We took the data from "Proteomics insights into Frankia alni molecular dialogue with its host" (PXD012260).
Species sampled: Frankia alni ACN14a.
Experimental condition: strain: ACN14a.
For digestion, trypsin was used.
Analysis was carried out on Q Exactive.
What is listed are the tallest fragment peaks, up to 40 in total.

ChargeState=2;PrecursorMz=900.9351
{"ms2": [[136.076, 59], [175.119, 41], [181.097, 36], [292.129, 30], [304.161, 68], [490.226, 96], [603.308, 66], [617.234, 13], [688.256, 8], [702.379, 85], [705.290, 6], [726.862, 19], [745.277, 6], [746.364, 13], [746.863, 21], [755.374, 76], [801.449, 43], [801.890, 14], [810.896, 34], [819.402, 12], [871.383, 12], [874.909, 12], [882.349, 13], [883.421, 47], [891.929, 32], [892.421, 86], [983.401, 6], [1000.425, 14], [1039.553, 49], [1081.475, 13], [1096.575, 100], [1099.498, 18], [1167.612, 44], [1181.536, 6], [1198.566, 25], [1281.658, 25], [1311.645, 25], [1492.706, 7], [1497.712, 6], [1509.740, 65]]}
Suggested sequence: YQGGNNAGHTVVIGEER, very high
Modifications: none | Molecular formula: C75H117N25O27 | Monoisotopic mass: 1799.8551 Da | From protein: Adenylosuccinate synthetase (purA, Q0RBA3) | Protein's organism: Frankia alni | Stretches of unproven order: G4-N5, H9-T10, G14-E15
Interpreted peaks: 136.076 [imm Y] | 175.119 [y1] | 292.129 [b2] | 304.161 [y2] | 490.226 [y4] | 603.308 [y5] | 617.234 [b6-NH3] | 702.379 [y6] | 705.290 [b7] | 726.862 [y14²⁺] | 746.364 [y15-H2O²⁺] | 746.863 [y15-NH3²⁺] | 755.374 [y15²⁺] | 801.449 [y7] | 810.896 [y16-NH3²⁺] | 819.402 [y16²⁺] | 882.349 [b9-NH3] | 891.929 [precursor-H2O²⁺] | 892.421 [precursor-NH3²⁺] | 983.401 [b10-NH3] | 1000.425 [b10] | 1039.553 [y9] | 1081.475 [b11-H2O] | 1096.575 [y10] | 1099.498 [b11] | 1167.612 [y11] | 1181.536 [b12-NH3] | 1198.566 [b12] | 1281.658 [y12] | 1311.645 [b13] | 1492.706 [y15-NH3] | 1497.712 [b15] | 1509.740 [y15]